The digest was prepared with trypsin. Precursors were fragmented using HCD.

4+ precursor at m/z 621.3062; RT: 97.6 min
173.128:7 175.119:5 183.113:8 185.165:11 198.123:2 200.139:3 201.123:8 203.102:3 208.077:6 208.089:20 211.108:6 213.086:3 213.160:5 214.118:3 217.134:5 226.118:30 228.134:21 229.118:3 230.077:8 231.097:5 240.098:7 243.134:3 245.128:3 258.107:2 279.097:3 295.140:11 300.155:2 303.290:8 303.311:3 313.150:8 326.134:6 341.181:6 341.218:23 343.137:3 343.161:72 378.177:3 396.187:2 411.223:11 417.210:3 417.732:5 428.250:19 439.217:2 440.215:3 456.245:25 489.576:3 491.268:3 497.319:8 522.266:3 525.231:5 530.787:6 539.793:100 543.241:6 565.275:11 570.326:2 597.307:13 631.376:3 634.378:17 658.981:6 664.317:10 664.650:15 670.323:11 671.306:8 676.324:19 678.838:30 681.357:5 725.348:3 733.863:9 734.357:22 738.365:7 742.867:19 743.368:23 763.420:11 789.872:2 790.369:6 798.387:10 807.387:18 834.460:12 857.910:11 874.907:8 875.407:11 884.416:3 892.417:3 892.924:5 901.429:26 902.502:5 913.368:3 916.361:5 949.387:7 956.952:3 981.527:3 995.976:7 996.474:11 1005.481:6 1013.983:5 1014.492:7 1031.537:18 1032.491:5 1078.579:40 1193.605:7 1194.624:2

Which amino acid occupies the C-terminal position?
Residue: lysine (K).

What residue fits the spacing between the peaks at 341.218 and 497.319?
The match is arginine (R): gap 156.101, residue mass 156.101.

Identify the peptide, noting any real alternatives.
LNDIPQSTEQYDPFAEHRPPK
Probability correct: 0.99
Other possibilities: none found

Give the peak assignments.
y9^2 539.793, b3 343.161, y9 1078.579, int PQ 226.118, y11^2 678.838, y15^2 901.429, b4 456.245, y3 341.218, y12^2 13C 743.368, y12-NH3^2 734.357, b2 228.134, y12^2 742.867, y17^3 676.324, a4 428.250, y13^2 807.387, y5 634.378, y10^2 597.307, y7 834.460, y11-NH3^2 670.323, int PQS-H2O 295.140, y14^2 857.910, y6 763.420, y13-H2O^2 798.387, y12-H2O^2 733.863, int ND 230.077, int PQS 313.150, y4 497.319, int DI-CO 201.123, int EQ-H2O 240.098, y10 1193.605, int PFAEHR 738.365, y17^2 13C 1014.492, int PQSTE 543.241, b2-NH3 211.108, b3-NH3 326.134, y9-H2O^2 530.787, y20^3 790.369, y7^2 417.732, b6 681.357, y17^2 1013.983, int PF-CO 217.134, int TE 231.097, y15-H2O^2 13C 892.924, int PF 245.128, int TE-CO 203.102, y8 981.527, y8^2 491.268, int YD 279.097, y15-H2O^2 892.417, y16-NH3^2 956.952, int NDIP 440.215, a2 200.139, int DP 213.086, int DI 229.118, int PQ-CO 198.123, int EQ 258.107, b4-NH3 439.217

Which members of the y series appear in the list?
y3, y4, y5, y6, y7, y8, y9, y10, y11, y12, y13, y14, y15, y17 and y20.

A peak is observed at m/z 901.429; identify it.
m/z 901.429, ion y15^2, the last 15 residues (STEQYDPFAEHRPPK), charge 2+.

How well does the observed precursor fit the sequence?
Error +1.3 ppm vs. calculated m/z 621.3054.